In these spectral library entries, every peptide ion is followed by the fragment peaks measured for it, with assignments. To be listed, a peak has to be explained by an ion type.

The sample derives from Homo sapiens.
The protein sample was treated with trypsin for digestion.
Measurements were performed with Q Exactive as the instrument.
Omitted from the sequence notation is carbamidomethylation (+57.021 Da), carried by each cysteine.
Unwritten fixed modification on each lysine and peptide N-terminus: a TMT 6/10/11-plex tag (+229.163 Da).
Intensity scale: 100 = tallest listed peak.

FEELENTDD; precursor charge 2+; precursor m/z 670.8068
120.080 5 imm. F
134.044 6 y1
188.102 4 internal NT-28
189.086 6 internal TD-28
198.087 4 internal NT-18
199.071 10 internal TD-18
216.097 4 internal NT
217.081 9 internal TD
226.082 7 internal EN-18
230.170 36 cleaved tag
231.061 4 y2-18
244.092 2 internal EN
249.071 7 y2
349.243 10 a1
377.238 20 b1
478.285 10 a2
506.280 39 b2
607.328 31 a3
617.315 3 b3-18
635.322 100 b3
720.411 13 a4
748.406 40 b4
849.454 11 a5
877.448 25 b5
963.497 3 a6
991.487 6 b6
Confidence: almost certain, 99%

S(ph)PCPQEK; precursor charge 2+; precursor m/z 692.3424
230.170 100 cleaved tag
355.161 7 internal PQE
365.718 5 y4^2
369.174 9 a1
376.275 28 y1
397.168 20 b1
505.317 19 y2
633.375 5 y3
643.354 22 p-98^2
712.418 6 y4-18
730.428 76 y4
890.458 14 y5
987.510 30 y6
Confidence: almost certain, 99%

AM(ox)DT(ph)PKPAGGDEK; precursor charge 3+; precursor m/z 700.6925
230.169 100 cleaved tag
273.211 15 a1
301.206 16 b1
358.263 6 y1-18
376.274 20 y1
384.243 6 b2-64
499.270 26 b3-64
505.316 33 y2
630.369 6 y8^2
646.305 20 b4-98
668.032 5 p-98^3
677.360 5 y4
678.895 44 y9^2
720.412 8 y10-98^2
734.386 14 y5
805.425 12 y6
902.473 57 y7
Confidence: almost certain, 99%

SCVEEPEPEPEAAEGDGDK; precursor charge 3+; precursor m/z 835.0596
230.170 13 cleaved tag
246.156 100 y2^2
298.139 8 internal PEA
317.202 2 b1
369.176 2 internal PEAA
376.276 13 y1
453.197 2 internal EPEP
477.234 5 b2
548.326 9 y3
576.301 4 b3
663.350 3 y4
677.347 2 a4
705.342 10 b4
720.371 8 y5
849.413 2 y6
920.449 3 y7
931.440 2 b6
991.488 2 y8
1032.483 3 a7
1060.478 6 b7
Confidence: almost certain, 99%